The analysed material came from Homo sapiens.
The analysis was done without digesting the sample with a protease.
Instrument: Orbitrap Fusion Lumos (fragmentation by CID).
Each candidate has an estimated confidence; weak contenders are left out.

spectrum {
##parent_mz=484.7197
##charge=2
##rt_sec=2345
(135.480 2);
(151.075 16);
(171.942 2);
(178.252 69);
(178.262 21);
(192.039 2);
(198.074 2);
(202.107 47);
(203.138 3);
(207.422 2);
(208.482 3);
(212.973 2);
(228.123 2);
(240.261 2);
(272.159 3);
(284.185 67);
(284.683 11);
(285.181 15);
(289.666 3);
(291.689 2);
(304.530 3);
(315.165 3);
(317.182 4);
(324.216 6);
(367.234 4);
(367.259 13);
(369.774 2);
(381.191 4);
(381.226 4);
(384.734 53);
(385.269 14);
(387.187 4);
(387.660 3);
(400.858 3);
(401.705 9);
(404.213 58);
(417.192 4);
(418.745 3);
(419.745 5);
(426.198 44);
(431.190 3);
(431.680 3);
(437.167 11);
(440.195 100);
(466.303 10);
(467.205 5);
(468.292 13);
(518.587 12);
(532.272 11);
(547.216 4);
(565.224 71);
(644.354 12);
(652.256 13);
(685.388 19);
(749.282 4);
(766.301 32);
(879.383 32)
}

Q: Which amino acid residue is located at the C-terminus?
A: Alanine, symbol A.

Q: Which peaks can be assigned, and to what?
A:
203.14  y2
317.18  y3
404.21  y4
532.27  y5
437.17  b4
565.22  b5
652.26  b6
766.30  b7
879.38  b8
387.19  y4-NH3
547.22  b5-H2O
315.17  int. SNI

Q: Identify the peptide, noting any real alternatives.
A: SSDFQSNIA
Confidence in the match: near certain, 99%
Also possible: none in contention

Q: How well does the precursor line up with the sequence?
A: Since the calculated m/z is 484.7196, the error works out to +0.2 ppm.